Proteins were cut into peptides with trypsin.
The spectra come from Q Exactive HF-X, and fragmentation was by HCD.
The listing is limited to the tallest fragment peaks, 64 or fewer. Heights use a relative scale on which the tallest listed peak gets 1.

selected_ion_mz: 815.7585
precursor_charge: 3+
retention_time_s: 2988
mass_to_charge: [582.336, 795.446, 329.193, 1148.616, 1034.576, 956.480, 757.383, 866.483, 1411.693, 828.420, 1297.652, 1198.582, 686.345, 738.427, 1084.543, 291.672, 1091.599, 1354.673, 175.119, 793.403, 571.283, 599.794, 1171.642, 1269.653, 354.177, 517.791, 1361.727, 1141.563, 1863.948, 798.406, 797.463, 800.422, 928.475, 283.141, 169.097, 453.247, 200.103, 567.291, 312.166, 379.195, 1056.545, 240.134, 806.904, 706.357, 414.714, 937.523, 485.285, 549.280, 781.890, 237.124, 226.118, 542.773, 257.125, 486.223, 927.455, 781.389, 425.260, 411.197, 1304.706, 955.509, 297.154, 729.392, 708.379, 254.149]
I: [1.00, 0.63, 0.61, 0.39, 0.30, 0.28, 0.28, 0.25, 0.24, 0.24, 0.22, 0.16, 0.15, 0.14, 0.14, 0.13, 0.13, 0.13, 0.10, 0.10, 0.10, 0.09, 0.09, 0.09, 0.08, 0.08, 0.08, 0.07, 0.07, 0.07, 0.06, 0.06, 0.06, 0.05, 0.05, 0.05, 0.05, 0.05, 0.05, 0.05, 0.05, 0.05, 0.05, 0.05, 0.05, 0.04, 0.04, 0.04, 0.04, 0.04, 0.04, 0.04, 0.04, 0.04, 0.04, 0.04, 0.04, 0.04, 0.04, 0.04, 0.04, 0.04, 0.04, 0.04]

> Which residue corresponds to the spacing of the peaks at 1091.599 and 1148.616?
With a residue mass of 57.021, glycine (G) matches the gap of 57.017.

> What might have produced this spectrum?
RAEESLAAQQGGVGGPAAGGVPGVPGR
Posterior probability: 99%

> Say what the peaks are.
| m/z | ion |
|---|---|
| 175.119 | y1 |
| 329.193 | y3 |
| 485.285 | y5 |
| 582.336 | y6 |
| 291.672 | y6²⁺ |
| 738.427 | y8 |
| 795.446 | y9 |
| 866.483 | y10 |
| 937.523 | y11 |
| 1034.576 | y12 |
| 517.791 | y12²⁺ |
| 1091.599 | y13 |
| 1148.616 | y14 |
| 1304.706 | y16 |
| 1361.727 | y17 |
| 686.345 | b6 |
| 757.383 | b7 |
| 379.195 | b7²⁺ |
| 828.420 | b8 |
| 414.714 | b8²⁺ |
| 956.480 | b9 |
| 1084.543 | b10 |
| 542.773 | b10²⁺ |
| 1141.563 | b11 |
| 571.283 | b11²⁺ |
| 1198.582 | b12 |
| 599.794 | b12²⁺ |
| 1297.652 | b13 |
| 1354.673 | b14 |
| 1411.693 | b15 |
| 312.166 | y3-NH3 |
| 781.389 | b17-H2O²⁺ |
| 729.392 | a7 |
| 800.422 | a8 |
| 1056.545 | a10 |
| 1269.653 | a13 |
| 169.097 | PA internal |
| 200.103 | AQ internal |
| 226.118 | GPA internal |
| 240.134 | PAA internal |
| 254.149 | GVP internal |
| 257.125 | QQ internal |
| 283.141 | GGPA internal |
| 297.154 | GPAA internal |
| 354.177 | PAAGG internal |
| 453.247 | PAAGGV internal |
| 781.890 | b17-H2O²⁺ iso1 |

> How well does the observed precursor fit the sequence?
The m/z calculates to 815.7580, so the error is +0.7 ppm.

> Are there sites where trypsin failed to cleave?
1 altogether: after R1.